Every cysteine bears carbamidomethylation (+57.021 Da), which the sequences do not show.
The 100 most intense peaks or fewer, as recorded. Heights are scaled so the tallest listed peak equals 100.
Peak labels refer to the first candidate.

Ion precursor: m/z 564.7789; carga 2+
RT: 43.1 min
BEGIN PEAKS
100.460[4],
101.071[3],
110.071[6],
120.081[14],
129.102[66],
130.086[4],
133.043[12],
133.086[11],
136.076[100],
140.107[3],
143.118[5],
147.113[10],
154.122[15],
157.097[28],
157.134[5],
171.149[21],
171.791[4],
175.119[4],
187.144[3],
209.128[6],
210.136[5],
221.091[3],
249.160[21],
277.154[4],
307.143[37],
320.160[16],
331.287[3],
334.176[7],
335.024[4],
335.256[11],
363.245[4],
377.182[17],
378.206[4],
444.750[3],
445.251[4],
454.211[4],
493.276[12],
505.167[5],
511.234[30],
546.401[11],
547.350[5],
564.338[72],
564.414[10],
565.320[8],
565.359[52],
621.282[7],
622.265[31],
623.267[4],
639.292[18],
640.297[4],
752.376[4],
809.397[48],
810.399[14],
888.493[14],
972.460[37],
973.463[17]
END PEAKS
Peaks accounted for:
| m/z | ion |
|---|---|
| 147.113 | y1 +K |
| 307.143 | y2 +C |
| 454.211 | y3 +F |
| 511.234 | y4 +G |
| 639.292 | y5 +Q |
| 752.376 | y6 +I |
| 809.397 | y7 +G |
| 972.460 | y8 +Y |
| 157.097 | b1 +(+43.01)-L |
| 320.160 | b2 +Y |
| 377.182 | b3 +G |
| 130.086 | y1-NH3 |
| 622.265 | y5-NH3 |
| 129.102 | a1 |
| 221.091 | int YG |
| 334.176 | int YGI |
| 101.071 | Q immonium |
| 120.081 | F immonium |
| 133.043 | C(cam) immonium |
| 136.076 | Y immonium |
| 623.267 | y5-NH3 M+1 |
| 640.297 | y5 M+1 |
| 810.399 | y7 M+1 |
| 973.463 | y8 M+1 |
Best hit: (+43.01)-LYGIQGFCK
Probability correct: 0.90
PTMs: carbamylation on the N-terminus; Formula: C51H77N13O14S; Mass error: -0.1 ppm; Intensity explained: 60%; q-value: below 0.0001; Source protein: GrpE protein homolog 1, mitochondrial (Grpel1, Q99LP6); Species: Mus musculus; Order not fixed by the main ion series: none

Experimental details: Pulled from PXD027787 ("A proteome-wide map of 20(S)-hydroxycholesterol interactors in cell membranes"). The sample derives from Mus musculus. Recorded for this sample: strain: NIH3T3; material: cell lysate; extract: biotinylated 20(S)-hydroxycholesterol probe pulldown. The peptides result from digestion with trypsin. Peptide fragmentation: HCD.